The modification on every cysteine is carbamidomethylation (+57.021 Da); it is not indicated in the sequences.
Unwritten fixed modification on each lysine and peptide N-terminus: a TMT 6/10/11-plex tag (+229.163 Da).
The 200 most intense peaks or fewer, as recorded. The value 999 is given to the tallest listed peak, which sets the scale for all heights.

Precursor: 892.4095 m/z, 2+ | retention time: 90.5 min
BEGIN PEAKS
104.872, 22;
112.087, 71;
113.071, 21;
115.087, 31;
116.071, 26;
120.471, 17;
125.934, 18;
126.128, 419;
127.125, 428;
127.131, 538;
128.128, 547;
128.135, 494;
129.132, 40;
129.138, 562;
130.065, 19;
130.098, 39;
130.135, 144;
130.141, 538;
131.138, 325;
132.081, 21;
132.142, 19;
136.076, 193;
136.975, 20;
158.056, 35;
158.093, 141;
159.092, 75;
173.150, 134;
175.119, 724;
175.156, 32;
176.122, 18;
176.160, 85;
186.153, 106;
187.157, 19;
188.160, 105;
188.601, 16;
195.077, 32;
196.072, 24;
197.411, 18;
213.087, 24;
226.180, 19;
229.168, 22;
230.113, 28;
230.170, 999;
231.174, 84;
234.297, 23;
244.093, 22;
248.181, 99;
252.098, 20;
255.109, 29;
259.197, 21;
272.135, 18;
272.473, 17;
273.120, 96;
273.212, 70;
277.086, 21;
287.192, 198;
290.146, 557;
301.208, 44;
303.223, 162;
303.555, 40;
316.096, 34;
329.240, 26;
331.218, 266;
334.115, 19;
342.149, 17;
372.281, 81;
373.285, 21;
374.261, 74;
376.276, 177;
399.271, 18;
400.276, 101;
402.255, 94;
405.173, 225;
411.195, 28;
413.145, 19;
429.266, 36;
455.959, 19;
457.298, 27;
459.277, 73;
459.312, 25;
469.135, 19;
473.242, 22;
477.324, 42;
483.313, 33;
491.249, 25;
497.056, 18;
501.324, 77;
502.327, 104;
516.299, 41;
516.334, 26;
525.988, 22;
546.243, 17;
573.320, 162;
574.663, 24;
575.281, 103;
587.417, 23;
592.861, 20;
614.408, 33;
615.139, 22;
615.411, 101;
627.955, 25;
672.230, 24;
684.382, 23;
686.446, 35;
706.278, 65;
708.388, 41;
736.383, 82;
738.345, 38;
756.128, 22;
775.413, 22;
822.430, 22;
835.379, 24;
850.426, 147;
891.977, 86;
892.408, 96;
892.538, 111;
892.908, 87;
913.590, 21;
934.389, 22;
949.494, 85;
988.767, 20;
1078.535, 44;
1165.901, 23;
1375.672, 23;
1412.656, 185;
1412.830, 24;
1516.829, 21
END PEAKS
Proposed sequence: TAGGGYNVEWDDDR, 0.99
Formula: C73[13C]4H111N20[15N]O28; Precursor error: +1.8 ppm; Cleavages seen: 12 of 13; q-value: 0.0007; Measured neutral mass: 1782.804 Da; Residues whose order the peaks leave open: W10-D11
Assignments: tag ion = 230.170 | y1 = 175.119 | reporter ion = 129.138 | y2 = 290.146 | reporter ion = 128.128 | reporter ion = 127.131 | reporter ion = 130.141 | reporter ion = 128.135 | reporter ion = 127.125 | reporter ion = 126.128 | reporter ion = 131.138 | b1 = 331.218 | y3 = 405.173 | Imm-Y = 136.076 | b5 = 573.320 | a1 = 303.223 | b7 = 850.426 | reporter ion = 130.135 | y1-NH3 = 158.093 | y2-NH3 = 273.120 | precursor^2 = 892.408 | b2 = 402.255 | precursor^2 M+1 = 892.908 | b8 = 949.494 | tag ion M+1 = 231.174 | b6 = 736.383 | Imm-W = 159.092 | a2 = 374.261 | b3 = 459.277 | Imm-R-NH3 = 112.087 | y5 = 706.278 | b9 = 1078.535 | b4 = 516.299 | a6 = 708.388 | reporter ion = 129.132 | a7 = 822.430 | y7 = 934.389 | reporter ion M+1 = 132.142 | y1 M+1 = 176.122 | y2-H2O = 272.135

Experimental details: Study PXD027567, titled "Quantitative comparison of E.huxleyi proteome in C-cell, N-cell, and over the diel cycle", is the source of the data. Sample species: Emiliania huxleyi. Cells sonicated in SDS buffer, FASP/on-filter tryptic digest, TMT labelling, C18 desalting; nanoLC (EASY-nLC 1000, C18, 4 h gradient) on Q Exactive HF. Enzyme: trypsin. Peptides were fragmented with HCD and the spectra were recorded on Q Exactive HF.